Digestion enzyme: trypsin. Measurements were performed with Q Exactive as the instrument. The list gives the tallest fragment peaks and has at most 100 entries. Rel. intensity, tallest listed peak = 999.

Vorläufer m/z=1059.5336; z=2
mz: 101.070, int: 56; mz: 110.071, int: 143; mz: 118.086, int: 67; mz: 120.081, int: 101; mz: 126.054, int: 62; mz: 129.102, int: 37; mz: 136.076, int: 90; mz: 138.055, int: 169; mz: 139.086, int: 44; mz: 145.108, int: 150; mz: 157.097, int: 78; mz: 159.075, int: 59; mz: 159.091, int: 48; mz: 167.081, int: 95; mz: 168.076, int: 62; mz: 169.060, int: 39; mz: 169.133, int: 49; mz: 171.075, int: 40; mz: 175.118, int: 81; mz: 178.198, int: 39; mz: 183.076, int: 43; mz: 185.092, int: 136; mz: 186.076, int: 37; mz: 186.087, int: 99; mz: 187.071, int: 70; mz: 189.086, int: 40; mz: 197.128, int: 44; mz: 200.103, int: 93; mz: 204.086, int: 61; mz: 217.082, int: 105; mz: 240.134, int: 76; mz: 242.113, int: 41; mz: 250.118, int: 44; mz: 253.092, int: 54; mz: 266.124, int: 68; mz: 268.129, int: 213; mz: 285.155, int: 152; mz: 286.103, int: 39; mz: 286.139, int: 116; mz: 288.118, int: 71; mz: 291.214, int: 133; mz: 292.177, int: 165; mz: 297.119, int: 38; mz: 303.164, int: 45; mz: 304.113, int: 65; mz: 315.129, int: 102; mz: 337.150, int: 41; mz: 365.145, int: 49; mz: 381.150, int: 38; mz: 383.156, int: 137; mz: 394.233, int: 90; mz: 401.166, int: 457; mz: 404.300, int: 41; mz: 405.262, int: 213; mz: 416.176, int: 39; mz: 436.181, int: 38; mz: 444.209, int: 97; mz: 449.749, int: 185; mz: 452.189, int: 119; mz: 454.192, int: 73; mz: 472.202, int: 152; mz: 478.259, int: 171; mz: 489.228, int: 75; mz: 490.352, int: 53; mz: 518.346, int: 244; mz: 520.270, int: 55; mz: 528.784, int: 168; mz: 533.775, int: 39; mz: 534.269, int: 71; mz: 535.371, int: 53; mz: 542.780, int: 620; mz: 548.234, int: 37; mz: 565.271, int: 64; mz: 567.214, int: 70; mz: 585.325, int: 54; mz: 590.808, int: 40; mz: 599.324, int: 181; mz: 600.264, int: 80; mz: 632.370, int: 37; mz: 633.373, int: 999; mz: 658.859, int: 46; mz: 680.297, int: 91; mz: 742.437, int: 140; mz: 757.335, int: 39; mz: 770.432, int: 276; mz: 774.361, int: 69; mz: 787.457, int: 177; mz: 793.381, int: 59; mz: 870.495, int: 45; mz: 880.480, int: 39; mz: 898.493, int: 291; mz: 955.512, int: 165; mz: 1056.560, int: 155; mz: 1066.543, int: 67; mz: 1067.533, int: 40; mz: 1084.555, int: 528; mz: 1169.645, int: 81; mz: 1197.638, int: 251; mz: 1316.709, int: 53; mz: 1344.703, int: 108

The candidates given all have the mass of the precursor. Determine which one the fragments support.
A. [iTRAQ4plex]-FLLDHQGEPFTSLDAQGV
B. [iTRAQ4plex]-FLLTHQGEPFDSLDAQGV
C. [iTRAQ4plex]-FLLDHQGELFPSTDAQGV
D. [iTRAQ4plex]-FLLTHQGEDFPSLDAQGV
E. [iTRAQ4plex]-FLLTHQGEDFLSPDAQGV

Option: C; peptide: [iTRAQ4plex]-FLLDHQGELFPSTDAQGV.

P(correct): 99%
Fragment annotation: 101.070 [immonium Q], 110.071 [immonium H], 118.086 [y1], 120.081 [immonium F], 145.108 [whole tag], 157.097 [y2-H2O], 285.155 [y3-H2O], 286.103 [internal-STD-H2O], 286.139 [y3-NH3], 288.118 [internal-TDA], 292.177 [b1], 297.119 [internal-QGE-H2O], 303.164 [y3], 304.113 [internal-STD], 315.129 [internal-QGE], 381.150 [internal-DHQ], 401.166 [internal-PSTD], 405.262 [b2], 416.176 [internal-TDAQ], 452.189 [internal-HQGE], 472.202 [y5-NH3], 489.228 [y5], 490.352 [a3], 518.346 [b3], 590.808 [b9-NH3(2+)], 599.324 [b9(2+)], 600.264 [internal-PSTDAQ], 633.373 [b4], 742.437 [a5], 757.335 [y8-NH3], 770.432 [b5], 774.361 [y8], 870.495 [a6], 880.480 [b6-H2O], 898.493 [b6], 955.512 [b7], 1056.560 [a8], 1066.543 [b8-H2O], 1067.533 [b8-NH3], 1084.555 [b8], 1169.645 [a9], 1197.638 [b9], 1316.709 [a10], 1344.703 [b10]